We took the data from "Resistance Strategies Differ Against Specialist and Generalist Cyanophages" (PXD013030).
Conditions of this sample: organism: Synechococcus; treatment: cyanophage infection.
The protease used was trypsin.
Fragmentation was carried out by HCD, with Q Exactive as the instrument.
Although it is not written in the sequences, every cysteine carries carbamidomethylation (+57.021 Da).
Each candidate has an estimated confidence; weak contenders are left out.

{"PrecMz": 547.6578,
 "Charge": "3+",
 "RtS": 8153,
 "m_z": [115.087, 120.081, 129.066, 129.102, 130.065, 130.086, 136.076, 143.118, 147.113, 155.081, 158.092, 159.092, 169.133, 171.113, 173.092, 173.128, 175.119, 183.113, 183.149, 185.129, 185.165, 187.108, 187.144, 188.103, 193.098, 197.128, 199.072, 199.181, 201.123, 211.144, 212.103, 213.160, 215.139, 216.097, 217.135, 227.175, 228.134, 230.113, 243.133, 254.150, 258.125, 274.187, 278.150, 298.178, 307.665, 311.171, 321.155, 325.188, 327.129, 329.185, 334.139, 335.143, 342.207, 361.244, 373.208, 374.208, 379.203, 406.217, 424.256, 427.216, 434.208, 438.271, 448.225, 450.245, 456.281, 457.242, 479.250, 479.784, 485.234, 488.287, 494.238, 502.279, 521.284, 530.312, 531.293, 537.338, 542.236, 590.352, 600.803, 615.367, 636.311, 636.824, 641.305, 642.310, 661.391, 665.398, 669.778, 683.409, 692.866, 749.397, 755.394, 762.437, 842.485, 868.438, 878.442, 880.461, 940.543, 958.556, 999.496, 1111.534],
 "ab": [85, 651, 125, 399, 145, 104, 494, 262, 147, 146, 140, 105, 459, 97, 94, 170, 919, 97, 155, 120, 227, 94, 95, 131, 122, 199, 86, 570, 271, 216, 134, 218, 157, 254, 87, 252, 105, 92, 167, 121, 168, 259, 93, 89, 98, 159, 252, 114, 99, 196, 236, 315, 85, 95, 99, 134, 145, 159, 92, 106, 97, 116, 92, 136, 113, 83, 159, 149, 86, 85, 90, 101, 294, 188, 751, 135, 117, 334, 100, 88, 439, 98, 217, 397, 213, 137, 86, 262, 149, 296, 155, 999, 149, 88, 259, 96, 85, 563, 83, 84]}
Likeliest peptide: LLGATVQPVTAGTATLK 99%
Elemental formula: C73H129N19O23
Precursor mass error: +0.4 ppm
Matched intensity: 29%
Bond coverage: 8 of 16
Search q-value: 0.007
Peak annotations: 129.10 [y1-H2O+] | 130.09 [y1-NH3+] | 147.11 [y1+] | 199.18 [a2+] | 212.10 [internal GAT-H2O] | 227.18 [b2+] | 230.11 [internal GAT] | 298.18 [internal PVT] | 311.17 [internal TVQ-H2O] | 325.19 [internal VQP] | 329.19 [internal TVQ] | 361.24 [y3+] | 373.21 [y8-NH3++] | 424.26 [internal VQPV] | 438.27 [b5-H2O+] | 456.28 [b5+] | 479.78 [y10++] | 537.34 [b6-H2O+] | 590.35 [y6+] | 661.39 [y7+] | 665.40 [b7-H2O+] | 683.41 [b7+] | 762.44 [y8+] | 940.54 [y10-H2O+] | 958.56 [y10+]